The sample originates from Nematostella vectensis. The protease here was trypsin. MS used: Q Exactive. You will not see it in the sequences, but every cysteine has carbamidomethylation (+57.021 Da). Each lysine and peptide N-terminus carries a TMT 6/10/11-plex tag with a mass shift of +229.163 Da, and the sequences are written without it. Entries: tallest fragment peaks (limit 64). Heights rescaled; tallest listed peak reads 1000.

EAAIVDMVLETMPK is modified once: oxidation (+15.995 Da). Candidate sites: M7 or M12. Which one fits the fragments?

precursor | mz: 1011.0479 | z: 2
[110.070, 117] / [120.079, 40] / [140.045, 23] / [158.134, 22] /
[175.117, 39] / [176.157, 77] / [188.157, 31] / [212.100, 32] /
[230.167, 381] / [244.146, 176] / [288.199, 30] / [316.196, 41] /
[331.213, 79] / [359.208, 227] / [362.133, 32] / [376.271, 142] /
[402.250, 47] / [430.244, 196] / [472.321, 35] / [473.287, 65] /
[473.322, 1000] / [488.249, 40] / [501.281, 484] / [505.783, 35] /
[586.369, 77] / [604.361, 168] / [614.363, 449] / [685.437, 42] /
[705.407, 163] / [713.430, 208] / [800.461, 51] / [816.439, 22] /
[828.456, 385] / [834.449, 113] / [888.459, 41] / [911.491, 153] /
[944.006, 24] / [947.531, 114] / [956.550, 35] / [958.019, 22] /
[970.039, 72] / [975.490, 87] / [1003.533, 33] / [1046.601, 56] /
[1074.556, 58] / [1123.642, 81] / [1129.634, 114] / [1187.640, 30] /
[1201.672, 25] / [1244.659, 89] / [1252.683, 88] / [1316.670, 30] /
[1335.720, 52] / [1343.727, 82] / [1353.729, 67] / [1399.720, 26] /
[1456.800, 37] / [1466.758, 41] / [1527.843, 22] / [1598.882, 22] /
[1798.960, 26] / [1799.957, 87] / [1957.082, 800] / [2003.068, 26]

The modified site is M7, giving EAAIVDM(+15.99)VLETMPK. Ion evidence (y3 at 604.361, y4 at 705.407 and y6 at 947.531) fits M7, not M12.

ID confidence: very strong
Fragment matches: y1 376.271 | y2 473.322 | y3 604.361 | y4 705.407 | y5 834.449 | y6 947.531 | y7 1046.601 | b1 359.208 | b2 430.244 | b3 501.281 | b4 614.363 | b5 713.430 | b6 828.456 | b7 975.490 | b8 1074.556 | b9 1187.640 | b10 1316.670 | y5-H2O 816.439 | y8-CH4SO 1129.634 | y9-CH4SO 1244.659 | y10-CH4SO 1343.727 | y11-CH4SO 1456.800 | y12-CH4SO 1527.843 | y13-CH4SO 1598.882 | b7-CH4SO 911.491 | b9-CH4SO 1123.642 | b10-CH4SO 1252.683 | b11-CH4SO 1353.729 | b11-H2O 1399.720 | a1 331.213 | a2 402.250 | a3 473.287 | a4 586.369 | a5 685.437 | a6 800.461 | int VDM(+15.99) 362.133 | tag ion 230.167